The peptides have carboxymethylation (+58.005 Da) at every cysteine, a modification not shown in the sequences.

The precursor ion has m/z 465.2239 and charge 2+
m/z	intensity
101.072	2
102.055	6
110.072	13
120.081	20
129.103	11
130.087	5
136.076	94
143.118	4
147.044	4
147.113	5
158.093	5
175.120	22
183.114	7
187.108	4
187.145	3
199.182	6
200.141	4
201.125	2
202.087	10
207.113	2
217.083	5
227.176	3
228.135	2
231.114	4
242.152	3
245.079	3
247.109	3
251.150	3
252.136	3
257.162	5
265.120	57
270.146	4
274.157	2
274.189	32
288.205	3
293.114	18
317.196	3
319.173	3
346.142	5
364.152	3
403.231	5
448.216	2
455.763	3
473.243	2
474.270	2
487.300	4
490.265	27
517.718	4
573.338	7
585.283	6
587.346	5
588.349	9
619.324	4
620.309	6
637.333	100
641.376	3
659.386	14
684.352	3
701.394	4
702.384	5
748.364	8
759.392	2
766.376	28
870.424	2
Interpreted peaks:
175.120 → y(1) +R
274.189 → y(2) +V
403.231 → y(3) +E
490.265 → y(4) +S
637.333 → y(5) +F
319.173 → y(5)++
766.376 → y(6) +E
293.114 → b(2) +YE
158.093 → y(1)-NH3
257.162 → y(2)-NH3
473.243 → y(4)-NH3
619.324 → y(5)-H2O
620.309 → y(5)-NH3
748.364 → y(6)-H2O
265.120 → a(2)
217.083 → internal SE
346.142 → internal EFS-H2O
364.152 → internal EFS
102.055 → immonium E
120.081 → immonium F
136.076 → immonium Y
Leading candidate: YEFSEVR (99%)
Molecular formula: C42H60N10O14 | Calculated monoisotopic mass: 928.4290 Da | Precursor mass error: +4.5 ppm | Cleavages seen: 6 of 6 | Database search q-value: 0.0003 | Precursor neutral mass: 928.433 Da

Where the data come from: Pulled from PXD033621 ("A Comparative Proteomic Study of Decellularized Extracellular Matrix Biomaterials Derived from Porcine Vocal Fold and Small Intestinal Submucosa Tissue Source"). The sample originates from Sus scrofa. Sample conditions: material: vocal fold; treatment: decellularized. Protein cleavage by trypsin. Measurements were performed with Orbitrap Fusion as the instrument.